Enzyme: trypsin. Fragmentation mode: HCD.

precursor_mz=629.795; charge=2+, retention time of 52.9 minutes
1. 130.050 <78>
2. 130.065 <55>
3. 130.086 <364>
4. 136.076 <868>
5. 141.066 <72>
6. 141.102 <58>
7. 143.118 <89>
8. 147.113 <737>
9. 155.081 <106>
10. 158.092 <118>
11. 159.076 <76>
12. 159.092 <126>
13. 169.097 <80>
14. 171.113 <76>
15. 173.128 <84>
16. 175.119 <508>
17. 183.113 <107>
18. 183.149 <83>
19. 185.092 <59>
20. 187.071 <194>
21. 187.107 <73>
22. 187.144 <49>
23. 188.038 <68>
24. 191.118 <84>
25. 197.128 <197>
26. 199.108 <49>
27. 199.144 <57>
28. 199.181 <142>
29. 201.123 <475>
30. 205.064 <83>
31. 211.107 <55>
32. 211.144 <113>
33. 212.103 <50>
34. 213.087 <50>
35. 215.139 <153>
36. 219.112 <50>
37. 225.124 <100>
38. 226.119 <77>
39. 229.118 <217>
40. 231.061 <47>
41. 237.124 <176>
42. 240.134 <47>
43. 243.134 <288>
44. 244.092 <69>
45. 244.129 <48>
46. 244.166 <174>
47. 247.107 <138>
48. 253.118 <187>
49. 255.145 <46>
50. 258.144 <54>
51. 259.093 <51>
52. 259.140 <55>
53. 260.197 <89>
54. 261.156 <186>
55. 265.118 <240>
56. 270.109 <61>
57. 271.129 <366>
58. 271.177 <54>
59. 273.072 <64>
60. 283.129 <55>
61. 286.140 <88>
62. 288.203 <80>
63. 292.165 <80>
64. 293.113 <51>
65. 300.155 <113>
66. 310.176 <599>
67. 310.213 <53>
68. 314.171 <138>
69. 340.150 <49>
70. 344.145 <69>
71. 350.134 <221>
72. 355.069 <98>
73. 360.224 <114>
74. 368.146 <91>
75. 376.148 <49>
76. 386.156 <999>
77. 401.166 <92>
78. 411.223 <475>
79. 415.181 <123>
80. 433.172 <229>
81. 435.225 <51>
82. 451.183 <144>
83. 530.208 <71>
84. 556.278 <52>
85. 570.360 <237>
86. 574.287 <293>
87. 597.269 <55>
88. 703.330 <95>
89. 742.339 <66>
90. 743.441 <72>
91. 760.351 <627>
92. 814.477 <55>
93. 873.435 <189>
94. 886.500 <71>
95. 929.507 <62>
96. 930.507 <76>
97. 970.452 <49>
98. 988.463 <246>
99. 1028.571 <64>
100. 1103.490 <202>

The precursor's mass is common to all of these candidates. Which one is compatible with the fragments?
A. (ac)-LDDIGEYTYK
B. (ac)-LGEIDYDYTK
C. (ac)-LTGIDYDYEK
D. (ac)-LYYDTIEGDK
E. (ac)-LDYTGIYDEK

Choice A ((ac)-LDDIGEYTYK).

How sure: 99%
Labelled peaks:
147.113	y1
310.176	y2
411.223	y3
574.287	y4
703.330	y5
760.351	y6
873.435	y7
988.463	y8
1103.490	y9
271.129	b2
386.156	b3
130.086	y1-NH3
292.165	y2-H2O
556.278	y4-H2O
742.339	y6-H2O
970.452	y8-H2O
253.118	b2-H2O
368.146	b3-H2O
243.134	a2
143.118	int(IG-CO)
159.076	int(GE-CO)
171.113	int(IG)
187.071	int(GE)
201.123	int(DI-CO)
229.118	int(DI)
231.061	int(DD)
237.124	int(YT-CO)
247.107	int(YT-H2O)
265.118	int(YT)
286.140	int(DIG)
293.113	int(EY)
300.155	int(IGE)
344.145	int(DDI)
350.134	int(GEY)
401.166	int(DDIG)
415.181	int(DIGE)
451.183	int(GEYT)
136.076	immonium Y